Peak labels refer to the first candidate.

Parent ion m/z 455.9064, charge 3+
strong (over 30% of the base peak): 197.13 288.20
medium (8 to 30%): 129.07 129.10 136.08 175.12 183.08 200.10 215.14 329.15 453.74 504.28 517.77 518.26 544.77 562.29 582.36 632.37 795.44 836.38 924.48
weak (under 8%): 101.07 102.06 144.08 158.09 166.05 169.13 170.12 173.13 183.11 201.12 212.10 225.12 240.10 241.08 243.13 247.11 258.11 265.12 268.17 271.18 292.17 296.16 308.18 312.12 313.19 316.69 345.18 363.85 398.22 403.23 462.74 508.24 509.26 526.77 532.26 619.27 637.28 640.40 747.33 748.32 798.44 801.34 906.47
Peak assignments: y1 at 175.12 | y2 at 288.20 | y3 at 403.23 | y4 at 504.28 | y5 at 632.37 | y5(2+) at 316.69 | y6 at 795.44 | y6(2+) at 398.22 | y7 at 924.48 | y7(2+) at 462.74 | y8(2+) at 526.77 | y9(2+) at 562.29 | b2 at 243.13 | y1-NH3 at 158.09 | y2-NH3 at 271.18 | y5-NH3(2+) at 308.18 | y7-H2O at 906.47 | y7-H2O(2+) at 453.74 | y8-H2O(2+) at 517.77 | y8-NH3(2+) at 518.26 | b2-H2O at 225.12 | b3-H2O at 296.16 | a1 at 102.06 | a2 at 215.14 | AQ internal at 200.10 | QE-H2O internal at 240.10 | QE internal at 258.11 | YK internal at 292.17 | IAQ internal at 313.19 | AQE internal at 329.15 | KTD internal at 345.18 | YKTD internal at 508.24 | imm(Q) at 101.07 | imm(Y) at 136.08
Candidates:
1) EIAQEYKTDLR 99%
Mods: none | Calculated mass: 1364.6936 Da | Precursor mass error: +2.8 ppm | Intensity explained: 65% | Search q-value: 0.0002 | Protein match: Histone H3 (PF3D7_0617900, C6KT19) | Position in protein: 74-84 | Measured neutral mass: 1364.697 Da | Order taken from the database: E1-I2

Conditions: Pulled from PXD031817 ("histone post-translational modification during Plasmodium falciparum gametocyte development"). The biological material was derived from Plasmodium falciparum 3D7. The study characterizes histone post-translational modifications in Plasmodium falciparum gametocytes across development. Histones were extracted from early (day 4, stage II), middle (day 8, stage III-IV) and late (day 12, stage V) gametocytes and analysed by mass spectrometry. Experimental condition: strain: 3D7; material: gametocytes; extract: acid-extracted histones, in-gel digest. Protease for the digest: trypsin. Instrument for these spectra: Q Exactive Plus.